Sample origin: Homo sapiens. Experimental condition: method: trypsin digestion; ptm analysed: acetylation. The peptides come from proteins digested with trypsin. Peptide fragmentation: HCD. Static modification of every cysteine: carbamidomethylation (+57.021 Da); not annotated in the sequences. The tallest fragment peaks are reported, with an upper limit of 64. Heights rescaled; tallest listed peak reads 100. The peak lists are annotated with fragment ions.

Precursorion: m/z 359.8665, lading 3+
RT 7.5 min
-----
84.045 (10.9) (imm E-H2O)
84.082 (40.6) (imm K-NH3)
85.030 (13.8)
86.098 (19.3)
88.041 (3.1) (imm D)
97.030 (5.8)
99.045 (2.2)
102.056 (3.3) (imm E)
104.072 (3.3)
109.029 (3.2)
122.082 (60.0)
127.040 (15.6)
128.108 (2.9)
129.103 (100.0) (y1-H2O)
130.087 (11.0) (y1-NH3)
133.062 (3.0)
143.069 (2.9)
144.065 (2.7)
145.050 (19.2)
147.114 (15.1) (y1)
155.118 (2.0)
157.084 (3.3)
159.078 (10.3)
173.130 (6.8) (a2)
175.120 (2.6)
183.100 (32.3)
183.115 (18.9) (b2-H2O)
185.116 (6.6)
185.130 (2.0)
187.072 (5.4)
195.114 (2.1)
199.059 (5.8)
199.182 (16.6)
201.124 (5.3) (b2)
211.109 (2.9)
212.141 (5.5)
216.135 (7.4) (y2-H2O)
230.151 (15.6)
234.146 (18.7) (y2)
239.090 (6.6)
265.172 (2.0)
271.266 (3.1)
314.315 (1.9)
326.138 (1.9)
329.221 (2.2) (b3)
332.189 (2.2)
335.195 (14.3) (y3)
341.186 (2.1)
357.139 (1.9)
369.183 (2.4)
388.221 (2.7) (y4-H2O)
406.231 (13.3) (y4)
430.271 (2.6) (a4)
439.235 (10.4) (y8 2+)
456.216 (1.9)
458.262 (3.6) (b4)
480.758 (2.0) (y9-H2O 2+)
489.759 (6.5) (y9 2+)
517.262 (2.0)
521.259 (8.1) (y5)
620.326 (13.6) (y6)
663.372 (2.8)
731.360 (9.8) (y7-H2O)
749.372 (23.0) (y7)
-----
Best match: VTKEVDATSK
Conf.: 0.99
Modifications: none | Chemical formula: C45H80N12O18 | Calculated monoisotopic mass: 1076.5714 Da | Bond coverage: 9 of 9 | Protein match: Craniofacial development protein 1 (CFDP1, Q9UEE9) | Location: 178-187 | Organism: Homo sapiens | Measured neutral mass: 1076.578 Da | Residues whose order the peaks leave open: none